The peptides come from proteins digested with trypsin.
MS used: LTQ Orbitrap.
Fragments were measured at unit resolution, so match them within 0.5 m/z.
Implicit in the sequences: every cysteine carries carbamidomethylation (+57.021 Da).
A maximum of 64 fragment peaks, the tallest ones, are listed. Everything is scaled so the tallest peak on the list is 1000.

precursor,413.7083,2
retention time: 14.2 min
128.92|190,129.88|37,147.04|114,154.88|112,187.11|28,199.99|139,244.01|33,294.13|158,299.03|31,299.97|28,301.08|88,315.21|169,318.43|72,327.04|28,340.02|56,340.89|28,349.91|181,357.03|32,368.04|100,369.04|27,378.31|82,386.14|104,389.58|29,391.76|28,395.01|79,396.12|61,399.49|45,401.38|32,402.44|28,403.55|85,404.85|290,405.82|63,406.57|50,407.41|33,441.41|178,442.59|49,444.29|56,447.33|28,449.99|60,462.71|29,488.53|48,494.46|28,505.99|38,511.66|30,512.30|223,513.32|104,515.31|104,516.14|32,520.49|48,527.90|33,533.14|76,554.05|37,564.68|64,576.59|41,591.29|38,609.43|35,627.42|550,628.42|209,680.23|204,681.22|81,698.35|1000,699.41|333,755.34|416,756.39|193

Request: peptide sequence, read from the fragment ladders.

The precursor's neutral mass is 825.402 Da, given m/z 413.7083 and charge 2+.

y ladder from the C-terminus, baseline water + proton = 19.018:
y1 147.04: +128.02 = K/Q
y2 294.13: +147.09 = F
y4 512.30: +218.17 = a gap that fits A + F, or A + M(+15.99), or M + S (order open)
y5 627.42: +115.12 = D
y6 698.35: +70.93 = A
y7 755.34: +56.99 = G
Between the last y ion and the whole peptide (MH+): 71.07 = A

b series (read from the N-terminus; start 1.007, a proton):
b? 128.92: +127.91 = a gap that fits K/Q, or A + G (order open)
b? 199.99: +71.07 = A
b? 315.21: +115.22 = D
b? 386.14: +70.93 = A
b? 533.14: +147.00 = F
b? 680.23: +147.09 = F
Remaining mass between the last b ion and MH+ - H2O: 128.17 = K/Q

The matched peptide reads AGADAFFK and has a calculated mass of 825.402 Da. These steps cannot tell K from Q.

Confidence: 0.99
Identified fragments: 698.35 -> y6, 627.42 -> y5, 755.34 -> y7, 699.41 -> y6 isotope, 404.85 -> p-H2O²⁺, 512.30 -> y4, 628.42 -> y5 isotope, 680.23 -> b7, 756.39 -> y7 isotope, 128.92 -> b2, 349.91 -> y6²⁺, 315.21 -> b4, 294.13 -> y2, 199.99 -> b3, 147.04 -> y1, 513.32 -> y4 isotope, 386.14 -> b5, 368.04 -> b5-H2O, 378.31 -> y7²⁺, 681.22 -> b7 isotope, 533.14 -> b6, 369.04 -> b5-H2O isotope